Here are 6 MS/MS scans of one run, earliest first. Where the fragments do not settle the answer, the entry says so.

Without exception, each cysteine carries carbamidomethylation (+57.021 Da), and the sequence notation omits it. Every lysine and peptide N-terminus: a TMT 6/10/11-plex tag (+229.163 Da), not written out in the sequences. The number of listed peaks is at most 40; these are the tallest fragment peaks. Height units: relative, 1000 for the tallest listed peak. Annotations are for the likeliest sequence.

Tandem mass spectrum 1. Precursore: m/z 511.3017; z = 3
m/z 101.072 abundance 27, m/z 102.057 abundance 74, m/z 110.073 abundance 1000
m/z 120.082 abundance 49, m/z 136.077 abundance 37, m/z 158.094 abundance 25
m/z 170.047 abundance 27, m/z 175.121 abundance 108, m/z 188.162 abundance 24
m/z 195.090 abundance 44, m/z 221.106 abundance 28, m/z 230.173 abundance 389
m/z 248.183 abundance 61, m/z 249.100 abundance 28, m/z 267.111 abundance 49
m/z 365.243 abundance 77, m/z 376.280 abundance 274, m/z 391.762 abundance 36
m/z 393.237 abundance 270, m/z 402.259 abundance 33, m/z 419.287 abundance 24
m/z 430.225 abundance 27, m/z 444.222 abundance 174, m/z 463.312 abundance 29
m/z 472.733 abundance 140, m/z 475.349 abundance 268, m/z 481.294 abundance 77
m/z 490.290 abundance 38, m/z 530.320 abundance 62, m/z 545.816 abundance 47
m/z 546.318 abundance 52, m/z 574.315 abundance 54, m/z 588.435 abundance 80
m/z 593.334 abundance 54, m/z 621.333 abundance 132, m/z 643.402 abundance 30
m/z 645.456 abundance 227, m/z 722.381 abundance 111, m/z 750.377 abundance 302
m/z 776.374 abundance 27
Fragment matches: y1+ +K = 376.280, y2+ +V = 475.349, y3+ +I = 588.435, y4+ +G = 645.456, y5++ +H = 391.762, b1+ +Y = 393.237, b2+ +P = 490.290, b3+ +M = 621.333, b4+ +E = 750.377, b5++ +H = 444.222, b6++ +G = 472.733, a1+ = 365.243, a3+ = 593.334, a4+ = 722.381, HG internal = 195.090, EH-H2O internal = 249.100, EH internal = 267.111, imm E = 102.057, imm H = 110.073, imm Y = 136.077, cleaved tag = 230.173
Call: YPMEHGIVK
Confidence: 0.99
PTMs: only the fixed ones; Bond coverage: 8 of 8; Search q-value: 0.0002; From protein: Alpha-centractin (Actr1a, P61164); Residues: 73-81

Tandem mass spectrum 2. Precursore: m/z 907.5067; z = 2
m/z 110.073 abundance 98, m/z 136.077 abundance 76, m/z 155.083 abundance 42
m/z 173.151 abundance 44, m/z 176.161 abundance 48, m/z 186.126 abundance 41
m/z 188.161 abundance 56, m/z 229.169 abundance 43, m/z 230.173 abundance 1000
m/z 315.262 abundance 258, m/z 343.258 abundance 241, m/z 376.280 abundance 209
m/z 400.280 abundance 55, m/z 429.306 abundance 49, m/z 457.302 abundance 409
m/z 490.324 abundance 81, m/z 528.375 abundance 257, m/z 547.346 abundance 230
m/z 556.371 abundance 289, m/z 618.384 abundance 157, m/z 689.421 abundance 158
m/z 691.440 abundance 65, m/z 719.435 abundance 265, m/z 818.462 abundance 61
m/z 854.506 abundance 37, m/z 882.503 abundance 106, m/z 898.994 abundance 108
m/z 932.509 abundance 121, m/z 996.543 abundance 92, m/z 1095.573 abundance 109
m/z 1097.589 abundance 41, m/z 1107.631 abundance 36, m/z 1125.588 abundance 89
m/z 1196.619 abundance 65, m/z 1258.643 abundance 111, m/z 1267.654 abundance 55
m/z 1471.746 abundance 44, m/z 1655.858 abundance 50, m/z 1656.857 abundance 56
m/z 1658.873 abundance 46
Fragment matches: y1+ +K = 376.280, y2+ +N = 490.324, y3+ +G = 547.346, y4+ +A = 618.384, y5+ +A = 689.421, y6+ +E = 818.462, y7+ +N = 932.509, y8+ +Y = 1095.573, y9+ +Y = 1258.643, y11+ +NV = 1471.746, b1+ +I = 343.258, b2+ +N = 457.302, b3+ +V = 556.371, b4+ +Y = 719.435, b5+ +Y = 882.503, b6+ +N = 996.543, b7+ +E = 1125.588, b8+ +A = 1196.619, b9+ +A = 1267.654, a1+ = 315.262, a2+ = 429.306, a3+ = 528.375, a4+ = 691.440, a5+ = 854.506, a7+ = 1097.589, p-NH3++ = 898.994, imm Y = 136.077, cleaved tag = 230.173
Call: INVYYNEAAGNK
Confidence: 0.99
PTMs: only the fixed ones; Bond coverage: 11 of 11; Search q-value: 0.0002; From protein: Tubulin beta-2A chain (Tubb2a, Q7TMM9); Residues: 47-58

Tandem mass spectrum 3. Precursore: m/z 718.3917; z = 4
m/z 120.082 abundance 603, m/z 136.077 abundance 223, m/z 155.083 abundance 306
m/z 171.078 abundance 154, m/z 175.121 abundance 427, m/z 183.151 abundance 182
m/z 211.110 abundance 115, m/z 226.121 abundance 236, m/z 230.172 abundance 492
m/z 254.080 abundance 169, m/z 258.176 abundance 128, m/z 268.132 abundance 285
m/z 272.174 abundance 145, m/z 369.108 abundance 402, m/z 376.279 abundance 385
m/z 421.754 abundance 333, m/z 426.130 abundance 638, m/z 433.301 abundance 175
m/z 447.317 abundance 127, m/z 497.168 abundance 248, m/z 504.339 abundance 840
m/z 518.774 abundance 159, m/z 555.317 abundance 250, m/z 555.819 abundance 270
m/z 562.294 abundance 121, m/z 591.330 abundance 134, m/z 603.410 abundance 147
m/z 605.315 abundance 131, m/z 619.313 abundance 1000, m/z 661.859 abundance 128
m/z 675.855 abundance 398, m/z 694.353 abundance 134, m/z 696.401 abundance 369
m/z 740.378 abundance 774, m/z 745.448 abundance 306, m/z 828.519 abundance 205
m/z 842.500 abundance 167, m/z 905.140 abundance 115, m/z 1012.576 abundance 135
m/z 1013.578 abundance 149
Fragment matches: y1+ +R = 175.121, y4++ +ALR = 258.176, y10++ = 591.330, y12++ +PL = 696.401, b4++ = 518.774, b5++ +S = 562.294, b6++ +N = 619.313, b7++ +L = 675.855, b8++ +E = 740.378, imm F = 120.082, imm Y = 136.077, cleaved tag = 230.172
Call: KCCESNLEPLFGGYIEALRR
Confidence: 0.90
PTMs: only the fixed ones; Bond coverage: 8 of 19; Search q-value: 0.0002; From protein: Keratin, type II cuticular Hb5 (Krt85, Q9Z2T6); Residues: 162-181

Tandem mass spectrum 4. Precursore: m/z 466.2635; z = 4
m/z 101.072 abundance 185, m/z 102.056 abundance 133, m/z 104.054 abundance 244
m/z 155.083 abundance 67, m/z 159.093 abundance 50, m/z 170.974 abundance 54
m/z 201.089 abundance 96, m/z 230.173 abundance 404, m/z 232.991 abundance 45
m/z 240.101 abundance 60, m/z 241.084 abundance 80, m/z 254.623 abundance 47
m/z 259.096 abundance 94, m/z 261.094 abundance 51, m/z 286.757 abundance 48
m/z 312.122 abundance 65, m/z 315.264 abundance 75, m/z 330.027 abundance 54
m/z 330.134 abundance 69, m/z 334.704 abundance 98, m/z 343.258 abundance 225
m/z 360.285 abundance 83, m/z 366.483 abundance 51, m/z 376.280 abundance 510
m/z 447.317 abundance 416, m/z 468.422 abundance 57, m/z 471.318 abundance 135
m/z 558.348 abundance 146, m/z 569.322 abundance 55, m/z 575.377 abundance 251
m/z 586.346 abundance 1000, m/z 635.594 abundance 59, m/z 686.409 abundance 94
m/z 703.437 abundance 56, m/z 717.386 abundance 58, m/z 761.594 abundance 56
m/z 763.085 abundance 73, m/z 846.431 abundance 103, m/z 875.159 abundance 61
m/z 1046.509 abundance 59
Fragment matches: y1+ +K = 376.280, y2+ +A = 447.317, y3+ +Q = 575.377, y4+ +Q = 703.437, b1+ +L = 343.258, b2+ +Q = 471.318, b3+ +D = 586.346, b4+ +M = 717.386, b5+ +E = 846.431, b7+ +EA = 1046.509, y4-NH3+ = 686.409, b3-NH3+ = 569.322, a1+ = 315.264, a3+ = 558.348, EA internal = 201.089, EE-H2O internal = 241.084, EE internal = 259.096, ME internal = 261.094, EEA-H2O internal = 312.122, EEA internal = 330.134, imm Q = 101.072, imm E = 102.056, imm M = 104.054, cleaved tag = 230.173
Call: LQDMEEALQQAK
Confidence: 0.99
PTMs: only the fixed ones; Bond coverage: 10 of 11; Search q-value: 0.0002; From protein: Keratin, type II cytoskeletal 1b (Krt77, Q6IFZ6); Residues: 431-442

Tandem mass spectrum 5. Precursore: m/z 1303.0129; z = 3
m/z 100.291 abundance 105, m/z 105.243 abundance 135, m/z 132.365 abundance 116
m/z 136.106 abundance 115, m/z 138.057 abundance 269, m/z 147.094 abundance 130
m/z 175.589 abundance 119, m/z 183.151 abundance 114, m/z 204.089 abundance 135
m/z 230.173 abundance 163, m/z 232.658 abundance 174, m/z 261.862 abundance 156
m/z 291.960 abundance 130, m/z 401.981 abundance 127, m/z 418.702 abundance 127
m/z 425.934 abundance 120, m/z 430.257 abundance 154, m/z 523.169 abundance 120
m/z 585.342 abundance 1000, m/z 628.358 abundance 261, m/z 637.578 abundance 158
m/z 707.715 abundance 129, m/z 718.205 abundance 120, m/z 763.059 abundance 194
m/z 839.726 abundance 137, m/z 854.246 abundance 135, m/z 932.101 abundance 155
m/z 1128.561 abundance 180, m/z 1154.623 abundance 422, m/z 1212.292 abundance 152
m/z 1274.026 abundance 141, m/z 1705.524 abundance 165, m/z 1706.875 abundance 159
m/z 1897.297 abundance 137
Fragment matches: y5+ = 585.342, y10+ = 1128.561, b2+ +AE = 430.257, b4+ +PT = 628.358, b10+ = 1154.623, cleaved tag = 230.173
Call: AEPTPLASSAPPAGSLYSSPVNSSAPLAEDIDPELAR
Confidence: 0.60
Lower-ranked matches: other (confidence 0.40)

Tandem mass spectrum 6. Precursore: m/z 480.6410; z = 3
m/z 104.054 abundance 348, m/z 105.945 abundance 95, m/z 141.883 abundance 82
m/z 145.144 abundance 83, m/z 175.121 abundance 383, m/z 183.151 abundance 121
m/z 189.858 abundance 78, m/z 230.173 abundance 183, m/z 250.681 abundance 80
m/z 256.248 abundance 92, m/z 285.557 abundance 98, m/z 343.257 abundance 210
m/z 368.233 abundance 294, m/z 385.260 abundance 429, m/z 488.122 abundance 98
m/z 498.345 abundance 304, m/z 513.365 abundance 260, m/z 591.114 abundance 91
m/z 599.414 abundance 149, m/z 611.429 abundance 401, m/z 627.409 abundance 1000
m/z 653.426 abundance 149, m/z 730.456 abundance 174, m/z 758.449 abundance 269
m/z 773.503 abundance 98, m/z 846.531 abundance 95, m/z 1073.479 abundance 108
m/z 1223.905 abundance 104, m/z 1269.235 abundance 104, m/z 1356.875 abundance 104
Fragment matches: y1+ +R = 175.121, y3+ +PL = 385.260, y4+ +L = 498.345, y5+ +L = 611.429, b1+ +L = 343.257, b3+ +IG = 513.365, b4+ +N = 627.409, b5+ +M = 758.449, y3-NH3+ = 368.233, a4+ = 599.414, a5+ = 730.456, imm M = 104.054, cleaved tag = 230.173
Call: LIGNMALLPLR
Confidence: 0.99
PTMs: only the fixed ones; Bond coverage: 8 of 10; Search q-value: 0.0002; From protein: Actin-related protein 2/3 complex subunit 3 (Arpc3, Q9JM76); Residues: 15-25

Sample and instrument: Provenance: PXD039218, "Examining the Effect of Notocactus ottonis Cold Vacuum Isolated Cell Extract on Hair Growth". The peptides come from proteins digested with trypsin. Mass spectrometer: Q Exactive. Fragmentation method: HCD.